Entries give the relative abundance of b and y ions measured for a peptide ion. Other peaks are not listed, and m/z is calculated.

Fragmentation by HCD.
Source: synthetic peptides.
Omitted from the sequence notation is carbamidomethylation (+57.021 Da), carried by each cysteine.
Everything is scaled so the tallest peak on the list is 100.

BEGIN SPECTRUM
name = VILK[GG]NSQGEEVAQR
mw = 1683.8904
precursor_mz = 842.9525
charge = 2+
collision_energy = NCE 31
m/z (Th), abundance, annotation
175.119, 12, y1+
213.160, 35, b2+
303.178, 11, y2+
326.244, 5, b3+
374.215, 30, y3+
473.283, 13, y4+
568.382, 13, b4+
602.326, 15, y5+
680.334, 37, y11++
682.425, 5, b5+
731.368, 8, y6+
736.876, 44, y12++
769.457, 3, b6+
788.390, 48, y7+
793.418, 8, y13++
897.515, 4, b7+
916.448, 20, y8+
1003.480, 54, y9+
1117.523, 100, y10+
1212.622, 2, b10+
1311.690, 3, b11+
1359.661, 23, y11+
1472.745, 16, y12+
END SPECTRUM

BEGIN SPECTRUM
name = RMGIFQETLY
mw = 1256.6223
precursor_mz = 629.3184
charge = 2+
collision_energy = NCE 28
m/z (Th), abundance, annotation
182.081, 59, y1+
288.149, 3, b2+
295.165, 41, y2+
303.165, 4, b5++
367.194, 14, b6++
396.213, 3, y3+
431.716, 23, b7++
458.254, 35, b4+
482.239, 40, b8++
525.255, 2, y4+
538.781, 6, b9++
605.323, 39, b5+
653.314, 1, y5+
733.381, 42, b6+
862.424, 48, b7+
963.472, 100, b8+
1076.556, 58, b9+
END SPECTRUM

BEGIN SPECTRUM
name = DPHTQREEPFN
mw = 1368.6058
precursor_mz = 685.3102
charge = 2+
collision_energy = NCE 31
m/z (Th), abundance, annotation
133.061, 5, y1+
213.087, 1, b2+
280.129, 4, y2+
350.146, 7, b3+
377.182, 25, y3+
451.194, 1, b4+
497.223, 4, b8++
506.225, 1, y4+
545.749, 4, b9++
579.270, 81, y9++
619.283, 46, b10++
627.797, 100, y10++
791.368, 2, y6+
919.427, 5, y7+
993.438, 6, b8+
1020.474, 18, y8+
1157.533, 3, y9+
END SPECTRUM

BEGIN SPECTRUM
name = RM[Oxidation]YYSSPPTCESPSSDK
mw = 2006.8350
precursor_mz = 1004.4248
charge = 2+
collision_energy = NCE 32
m/z (Th), abundance, annotation
147.113, 28, y1+
262.140, 19, y2+
304.144, 6, b2+
349.172, 20, y3+
436.204, 14, y4+
467.207, 5, b3+
533.257, 100, y5+
620.289, 57, y6+
630.270, 7, b4+
717.302, 10, b5+
749.331, 10, y7+
804.334, 40, b6+
909.362, 18, y8+
1010.410, 6, y9+
1099.488, 9, b9+
1107.462, 13, y10+
1204.515, 53, y11+
1291.547, 13, y12+
1388.561, 12, b11+
1475.593, 26, b12+
END SPECTRUM

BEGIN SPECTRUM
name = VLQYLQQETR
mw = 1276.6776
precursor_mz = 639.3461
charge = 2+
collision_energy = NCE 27
m/z (Th), abundance, annotation
175.119, 6, y1+
213.160, 32, b2+
276.167, 12, y2+
331.167, 2, y5++
341.218, 37, b3+
387.709, 4, y6++
405.209, 21, y3+
469.241, 2, y7++
504.282, 12, b4+
533.268, 59, y4+
589.812, 12, y9++
617.366, 7, b5+
661.326, 50, y5+
745.424, 2, b6+
774.410, 50, y6+
873.483, 2, b7+
937.474, 100, y7+
1065.532, 61, y8+
1178.616, 3, y9+
END SPECTRUM